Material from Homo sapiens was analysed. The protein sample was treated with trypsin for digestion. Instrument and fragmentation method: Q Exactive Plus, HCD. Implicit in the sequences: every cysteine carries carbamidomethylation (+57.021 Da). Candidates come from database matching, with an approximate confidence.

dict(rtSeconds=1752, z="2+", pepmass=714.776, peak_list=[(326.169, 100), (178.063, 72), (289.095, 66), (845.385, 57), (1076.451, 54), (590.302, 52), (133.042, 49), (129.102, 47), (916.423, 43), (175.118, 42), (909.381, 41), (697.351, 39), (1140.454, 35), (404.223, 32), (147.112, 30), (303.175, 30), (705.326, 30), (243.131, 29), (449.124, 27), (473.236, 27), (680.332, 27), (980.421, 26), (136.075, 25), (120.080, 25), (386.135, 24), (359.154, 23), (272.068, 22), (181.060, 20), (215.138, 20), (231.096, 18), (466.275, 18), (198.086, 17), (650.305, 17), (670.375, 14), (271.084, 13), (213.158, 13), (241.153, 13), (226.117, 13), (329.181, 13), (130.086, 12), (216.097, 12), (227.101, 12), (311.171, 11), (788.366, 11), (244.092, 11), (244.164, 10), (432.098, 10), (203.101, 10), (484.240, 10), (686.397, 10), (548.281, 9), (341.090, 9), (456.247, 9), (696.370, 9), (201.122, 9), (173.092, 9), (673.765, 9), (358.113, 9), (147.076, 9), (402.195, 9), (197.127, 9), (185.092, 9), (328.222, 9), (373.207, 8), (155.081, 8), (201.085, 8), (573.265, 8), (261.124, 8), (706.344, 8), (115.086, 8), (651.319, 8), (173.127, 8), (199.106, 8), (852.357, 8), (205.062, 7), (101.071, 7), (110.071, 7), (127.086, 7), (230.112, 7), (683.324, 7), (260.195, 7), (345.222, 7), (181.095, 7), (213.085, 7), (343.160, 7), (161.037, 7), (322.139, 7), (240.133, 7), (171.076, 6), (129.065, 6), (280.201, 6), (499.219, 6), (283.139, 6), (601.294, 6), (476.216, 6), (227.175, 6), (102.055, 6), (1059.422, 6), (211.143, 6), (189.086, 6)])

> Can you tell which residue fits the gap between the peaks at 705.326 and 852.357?
It works out to 147.031, which fits methionine (M) with oxidation (residue mass 147.035).

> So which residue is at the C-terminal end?
That is arginine (R).

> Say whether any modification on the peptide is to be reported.
Yes. To be listed: oxidation on M6.

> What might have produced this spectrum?
CQCAGM(ox)DWTGAR - high

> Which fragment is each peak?
101.07 Q immonium
133.04 a1
175.12 y1
230.11 int TGA
271.08 b2-H2O
272.07 b2-NH3
289.10 b2
303.18 y3
404.22 y4
432.10 b3-NH3
449.12 b3
590.30 y5
705.33 y6
788.37 y7-CH4SO
845.39 y8-CH4SO
852.36 y7
909.38 y8
916.42 y9-CH4SO
980.42 y9
1076.45 y10-CH4SO
1140.45 y10

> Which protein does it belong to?
Resistin (RETN, Q9HD89), residues 91 to 102.